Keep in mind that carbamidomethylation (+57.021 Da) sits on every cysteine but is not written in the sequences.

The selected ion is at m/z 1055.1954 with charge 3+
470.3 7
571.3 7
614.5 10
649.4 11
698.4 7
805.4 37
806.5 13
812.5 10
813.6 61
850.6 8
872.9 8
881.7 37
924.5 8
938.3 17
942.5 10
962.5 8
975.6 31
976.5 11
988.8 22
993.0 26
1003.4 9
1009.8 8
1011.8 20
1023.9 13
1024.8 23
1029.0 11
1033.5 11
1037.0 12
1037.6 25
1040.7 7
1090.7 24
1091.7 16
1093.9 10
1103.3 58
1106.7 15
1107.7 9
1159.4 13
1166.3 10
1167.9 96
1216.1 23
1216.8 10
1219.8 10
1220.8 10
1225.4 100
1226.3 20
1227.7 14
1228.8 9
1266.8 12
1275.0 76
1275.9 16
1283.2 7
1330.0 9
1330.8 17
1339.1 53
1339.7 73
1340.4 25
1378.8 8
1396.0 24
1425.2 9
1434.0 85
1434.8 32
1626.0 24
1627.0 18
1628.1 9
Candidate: MGANIEVDEGTATIK[Label:13C(6)15N(2)]PSTLHGAEVYASDLR[Label:13C(6)15N(4)] (firm)
Molecular formula: C122[13C]12H217N31[15N]6O48S | Precursor error: +0.7 ppm | Share of listed intensity explained: 62% | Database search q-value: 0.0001 | Source protein: UDP-N-acetylglucosamine 1-carboxyvinyltransferase 2 (murA2, P65456) | Protein's organism: Staphylococcus aureus | Observed mass: 3162.564 Da | Residues whose order the peaks leave open: G2-N4, G10-A12, P16-L19, A26-D28, L29-R30
Ions assigned: 470.3: b5-17, 571.3: y5, 614.5: y11(2+), 698.4: b7-17, 812.5: b8-18, 813.6: y15(2+), 881.7: y16(2+), 938.3: y17(2+), 942.5: b9-17, 962.5: y8, 988.8: y18(2+), 1011.8: y29(3+), 1033.5: y9, 1037.6: b20(2+), 1090.7: y10, 1091.7: y10 isotope, 1103.3: y21(2+), 1166.3: b23(2+), 1167.9: y22(2+), 1216.1: b24(2+), 1225.4: y23(2+), 1227.7: y11, 1228.8: y11 isotope, 1275.0: y24(2+), 1339.1: y25(2+), 1396.0: y26(2+), 1434.0: b28(2+), 1626.0: y15, 1627.0: y15 isotope

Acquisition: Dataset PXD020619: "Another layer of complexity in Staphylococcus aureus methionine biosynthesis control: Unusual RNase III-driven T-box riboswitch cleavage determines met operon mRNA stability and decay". The sample was sourced from Staphylococcus aureus subsp. aureus str. Newman. The enzyme used for digestion was trypsin. Method used for fragmentation: CID. Fragment masses are of low resolution, good to about 0.5 m/z.